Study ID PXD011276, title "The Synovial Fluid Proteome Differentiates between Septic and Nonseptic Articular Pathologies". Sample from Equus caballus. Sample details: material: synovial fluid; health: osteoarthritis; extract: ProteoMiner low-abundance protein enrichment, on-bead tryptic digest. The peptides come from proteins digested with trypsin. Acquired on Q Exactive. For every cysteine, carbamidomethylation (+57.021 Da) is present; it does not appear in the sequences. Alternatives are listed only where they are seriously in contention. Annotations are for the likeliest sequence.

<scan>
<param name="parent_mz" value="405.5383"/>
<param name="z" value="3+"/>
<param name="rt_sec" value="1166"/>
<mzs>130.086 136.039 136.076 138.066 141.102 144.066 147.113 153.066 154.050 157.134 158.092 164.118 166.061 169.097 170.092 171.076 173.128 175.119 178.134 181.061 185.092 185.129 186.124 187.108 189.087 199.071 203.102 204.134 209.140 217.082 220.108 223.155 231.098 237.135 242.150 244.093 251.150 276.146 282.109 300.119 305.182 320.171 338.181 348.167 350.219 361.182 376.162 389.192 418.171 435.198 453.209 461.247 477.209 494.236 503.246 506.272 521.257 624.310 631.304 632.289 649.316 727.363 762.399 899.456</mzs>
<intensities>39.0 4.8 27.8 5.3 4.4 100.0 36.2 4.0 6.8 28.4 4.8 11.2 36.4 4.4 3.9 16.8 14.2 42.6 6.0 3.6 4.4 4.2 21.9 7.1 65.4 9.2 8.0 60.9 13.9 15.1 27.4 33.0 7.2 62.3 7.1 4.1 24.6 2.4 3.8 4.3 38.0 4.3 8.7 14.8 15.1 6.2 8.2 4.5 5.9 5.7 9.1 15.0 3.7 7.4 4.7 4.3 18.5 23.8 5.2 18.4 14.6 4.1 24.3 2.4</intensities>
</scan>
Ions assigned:
- 147.113: y1 +K
- 204.134: y2 +G
- 305.182: y3 +T
- 521.257: y5 +DT
- 649.316: y6 +Q
- 762.399: y7 +I
- 899.456: y8 +H
- 217.082: b2 +DT
- 453.209: b4 +VH
- 130.086: y1-NH3
- 186.124: y2-H2O
- 187.108: y2-NH3
- 503.246: y5-H2O
- 631.304: y6-H2O
- 632.289: y6-NH3
- 199.071: b2-H2O
- 435.198: b4-H2O
- 189.087: a2
- 320.171: internal TVH-H2O
- 338.181: internal TVH
- 350.219: internal VHI
- 494.236: internal HIQD
Putative IDs:
#1 DTVHIQDTTGK - almost certain
PTMs: none; Molecular formula: C50H83N15O20; Calculated mass: 1213.5939 Da; Precursor error: -0.7 ppm; Intensity explained: 41%; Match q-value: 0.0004; Protein: Fibrinogen gamma chain (FGG, F6W2Y1); Location: 167-177